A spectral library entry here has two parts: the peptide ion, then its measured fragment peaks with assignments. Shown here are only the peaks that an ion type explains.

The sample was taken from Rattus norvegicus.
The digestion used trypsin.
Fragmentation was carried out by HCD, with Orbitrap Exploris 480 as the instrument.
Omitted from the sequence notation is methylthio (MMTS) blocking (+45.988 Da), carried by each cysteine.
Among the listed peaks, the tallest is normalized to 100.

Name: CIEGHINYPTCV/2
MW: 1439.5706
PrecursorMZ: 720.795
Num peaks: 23
110.071 27 imm H
118.086 12 y1
122.009 40 a1
136.076 33 imm Y
171.113 17 internal PT-28
181.097 20 internal PT-18
199.107 26 internal PT
235.092 38 a2
251.052 12 internal TC
263.088 11 b2
267.083 51 y2
368.133 5 y3
447.170 7 y4-18
465.183 39 y4
586.207 26 b5
671.298 10 a6
699.292 26 b6
813.336 47 b7
948.410 25 a8
959.373 9 b8-17
976.401 100 b8
1156.491 22 b10-18
1174.503 12 b10
Confidence in the match: confident, 99%

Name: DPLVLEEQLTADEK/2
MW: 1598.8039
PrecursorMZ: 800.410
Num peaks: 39
129.102 4 y1-18
147.113 6 y1
183.149 4 internal PL-28
185.092 10 a2
185.165 5 internal LV-28
187.071 2 internal AD
211.144 6 internal PL
213.087 21 b2
213.159 4 internal LV
215.139 3 internal LT
243.134 2 internal LE
258.146 3 y2-18
276.156 7 y2
298.176 5 a3
308.161 6 b3-18
310.213 4 internal PLV
326.171 88 b3
391.181 7 y3
397.245 9 a4
425.240 41 b4
462.219 10 y4
538.324 15 b5
563.268 16 y5
667.369 7 b6
676.352 9 y6
796.411 4 b7
804.413 7 y7
915.439 3 y8-18
924.471 3 b8
933.453 21 y8
1037.547 3 b9
1044.486 4 y9-18
1045.472 2 y9-17
1062.496 43 y9
1157.571 3 y10-18
1158.560 3 y10-17
1175.580 100 y10
1274.650 32 y11
1387.733 6 y12
Confidence in the match: confident, 99%